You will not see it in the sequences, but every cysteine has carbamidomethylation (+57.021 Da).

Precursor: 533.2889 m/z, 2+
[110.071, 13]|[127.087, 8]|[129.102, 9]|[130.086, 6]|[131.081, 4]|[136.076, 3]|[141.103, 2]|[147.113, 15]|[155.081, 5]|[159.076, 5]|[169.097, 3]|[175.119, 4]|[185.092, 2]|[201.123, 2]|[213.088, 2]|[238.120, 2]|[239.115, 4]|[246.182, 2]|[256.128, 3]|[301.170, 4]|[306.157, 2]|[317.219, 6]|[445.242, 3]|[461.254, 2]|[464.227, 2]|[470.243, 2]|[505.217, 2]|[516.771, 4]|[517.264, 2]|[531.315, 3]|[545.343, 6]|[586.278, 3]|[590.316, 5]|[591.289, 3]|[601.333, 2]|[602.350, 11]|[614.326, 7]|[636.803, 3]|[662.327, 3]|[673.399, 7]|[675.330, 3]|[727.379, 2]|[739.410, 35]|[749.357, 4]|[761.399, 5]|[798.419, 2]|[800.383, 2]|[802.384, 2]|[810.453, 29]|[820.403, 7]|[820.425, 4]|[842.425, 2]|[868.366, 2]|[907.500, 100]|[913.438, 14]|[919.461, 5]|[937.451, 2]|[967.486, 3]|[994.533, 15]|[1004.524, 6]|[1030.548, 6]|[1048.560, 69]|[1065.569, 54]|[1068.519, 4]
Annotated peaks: 147.113 = y(1), 246.182 = y(2), 317.219 = y(3), 531.315 = y(5), 602.350 = y(6), 739.410 = y(7), 810.453 = y(8), 907.500 = y(9), 994.533 = y(10), 159.076 = b(2), 256.128 = b(3), 464.227 = b(5), 749.357 = b(8), 820.403 = b(9), 919.461 = b(10), 129.102 = y(1)-H2O, 130.086 = y(1)-NH3, 445.242 = y(9)-H2O++, 238.120 = b(3)-H2O, 802.384 = b(9)-H2O, 131.081 = a(2), 1065.569 = precursor, 141.103 = int. PA-CO, 169.097 = int. PA, 185.092 = int. SP, 306.157 = int. PAH, 591.289 = int. PAHAVD, 110.071 = imm(H)
Candidates, best first:
1. ASPAHAVDAVK, 99%
Modified residues: none
Molecular formula: C46H76N14O15
Calculated monoisotopic mass: 1064.5615 Da
Matched intensity: 63%
Species: Homo sapiens
Measured neutral mass: 1064.563 Da
Order taken from the database: V7-D8

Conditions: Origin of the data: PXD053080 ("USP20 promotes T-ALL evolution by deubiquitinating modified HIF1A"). The specimen is from Homo sapiens. The sample: material: cell lysate immunoprecipitate; genotype: USP20-Flag overexpression; treatment: anti-Flag (USP20-Flag) pull-down. Proteins were proteolysed with trypsin. The measurements were made on Orbitrap Exploris 480. Note that fragments of known charge are reported as if singly charged.